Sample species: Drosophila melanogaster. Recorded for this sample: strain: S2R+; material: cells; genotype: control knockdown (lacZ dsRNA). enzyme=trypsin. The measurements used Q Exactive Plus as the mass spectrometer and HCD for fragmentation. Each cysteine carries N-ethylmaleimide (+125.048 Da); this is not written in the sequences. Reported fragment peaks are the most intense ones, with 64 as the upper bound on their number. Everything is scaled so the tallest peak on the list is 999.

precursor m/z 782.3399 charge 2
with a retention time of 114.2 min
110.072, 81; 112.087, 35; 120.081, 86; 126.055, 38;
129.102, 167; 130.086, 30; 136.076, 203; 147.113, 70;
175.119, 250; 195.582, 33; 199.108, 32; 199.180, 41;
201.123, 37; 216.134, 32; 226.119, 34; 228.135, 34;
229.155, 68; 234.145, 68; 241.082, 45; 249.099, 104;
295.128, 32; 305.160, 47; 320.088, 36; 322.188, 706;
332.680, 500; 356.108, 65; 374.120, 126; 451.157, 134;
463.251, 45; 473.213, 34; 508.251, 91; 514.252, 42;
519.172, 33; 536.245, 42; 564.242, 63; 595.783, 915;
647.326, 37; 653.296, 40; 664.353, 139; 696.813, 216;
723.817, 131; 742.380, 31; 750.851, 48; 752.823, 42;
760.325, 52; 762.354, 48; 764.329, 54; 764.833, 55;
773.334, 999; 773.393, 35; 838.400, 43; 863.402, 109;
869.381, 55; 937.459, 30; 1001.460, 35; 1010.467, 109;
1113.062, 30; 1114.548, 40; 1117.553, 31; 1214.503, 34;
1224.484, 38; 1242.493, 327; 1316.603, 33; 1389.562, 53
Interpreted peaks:
175.119: y1+
322.188: y2+
508.251: y4+
664.353: y5+
514.252: y8++
595.783: y9++
653.296: y10++
696.813: y11++
374.120: b3+
1242.493: b10+
1389.562: b11+
305.160: y2-NH3+
647.326: y5-NH3+
762.354: y6-NH3+
863.402: y7-NH3+
1010.467: y8-NH3+
241.082: b2-H2O+
356.108: b3-H2O+
519.172: b4-H2O+
1224.484: b10-H2O+
1214.503: a10+
773.334: precursor-H2O++
112.087: imm. R-NH3
120.081: imm. F
136.076: imm. Y
Rank 1: [+42.0106]-ESDYFTDRGEFR [fair, 80%]